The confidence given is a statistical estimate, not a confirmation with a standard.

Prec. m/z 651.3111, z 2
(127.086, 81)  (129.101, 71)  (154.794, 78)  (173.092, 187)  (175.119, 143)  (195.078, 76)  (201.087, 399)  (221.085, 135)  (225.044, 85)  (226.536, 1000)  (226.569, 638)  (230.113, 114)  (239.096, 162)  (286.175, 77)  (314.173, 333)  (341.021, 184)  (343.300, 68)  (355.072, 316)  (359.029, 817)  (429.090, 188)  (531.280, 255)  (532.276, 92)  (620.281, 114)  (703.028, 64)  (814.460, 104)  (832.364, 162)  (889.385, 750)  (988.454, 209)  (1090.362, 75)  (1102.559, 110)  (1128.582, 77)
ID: AELVGPDC[Carbamidomethyl]DAVR
Assignment confidence: very strong
Mods: carbamidomethylation on C8
Calculated monoisotopic mass: 1300.6082 Da
Precursor error: -0.4 ppm
Backbone bonds with an ion: 6 of 11
Observed mass: 1300.608 Da
Fragment matches: 173.092 (a2) | 175.119 (y1) | 201.087 (b2) | 286.175 (a3) | 314.173 (b3) | 620.281 (y5) | 832.364 (y7) | 889.385 (y8) | 988.454 (y9)

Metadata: The sample under study is from Fomitopsis pinicola. Shotgun proteomics compared the brown-rot fungus Fomitopsis pinicola grown in solid-state culture on pine wood under normoxia (air) and anoxia (nitrogen). The aim was to characterise the molecular changes, including wood-degrading enzymes, induced by each atmosphere. Enzyme: trypsin. Which instrument? Orbitrap Exploris 480.